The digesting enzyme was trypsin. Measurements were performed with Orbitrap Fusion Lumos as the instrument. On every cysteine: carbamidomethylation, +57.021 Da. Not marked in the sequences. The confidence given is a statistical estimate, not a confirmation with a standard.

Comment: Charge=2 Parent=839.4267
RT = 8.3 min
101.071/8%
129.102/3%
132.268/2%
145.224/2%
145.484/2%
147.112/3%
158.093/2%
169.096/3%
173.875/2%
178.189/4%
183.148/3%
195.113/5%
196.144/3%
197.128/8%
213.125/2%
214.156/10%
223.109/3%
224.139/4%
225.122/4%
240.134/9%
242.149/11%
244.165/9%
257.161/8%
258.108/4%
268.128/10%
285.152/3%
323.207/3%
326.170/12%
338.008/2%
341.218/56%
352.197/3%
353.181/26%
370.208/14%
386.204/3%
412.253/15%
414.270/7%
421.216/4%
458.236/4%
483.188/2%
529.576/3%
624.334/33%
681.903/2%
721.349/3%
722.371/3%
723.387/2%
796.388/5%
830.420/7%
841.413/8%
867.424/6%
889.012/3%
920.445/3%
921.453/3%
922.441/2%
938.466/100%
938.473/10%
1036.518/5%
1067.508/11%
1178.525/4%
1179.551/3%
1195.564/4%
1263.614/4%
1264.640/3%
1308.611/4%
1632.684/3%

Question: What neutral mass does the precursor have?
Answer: 1676.839 Da, from (m/z − 1.00728) × 2.

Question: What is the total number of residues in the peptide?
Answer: It contains 16 residues.

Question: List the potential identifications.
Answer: QLQLQEAAGDPDAPPK (very high)

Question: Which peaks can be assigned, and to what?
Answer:
a1 101.071
y1-H2O 129.102
y1 147.112
int(AP) 169.096
int(PP) 195.113
a2 214.156
b2-H2O 224.139
b2-NH3 225.122
b2 242.149
y2 244.165
int(QE) 258.108
y3-H2O 323.207
y3 341.218
b3-H2O 352.197
b3-NH3 353.181
b3 370.208
y4 412.253
y6 624.334
y7-H2O 721.349
b6-H2O 722.371
y8 796.388
p-H2O++ 830.420
y9 867.424
y10-H2O 920.445
y10-H2O M+1 921.453
y10 938.466
b10-H2O 1036.518
y11 1067.508
y12-NH3 1178.525
y12 1195.564

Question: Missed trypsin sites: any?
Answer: No site was missed.

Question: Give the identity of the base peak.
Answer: Assignment for m/z 938.466: y10, i.e. the last 10 residues (AAGDPDAPPK), charge 1+.

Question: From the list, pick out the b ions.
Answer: b2 and b3.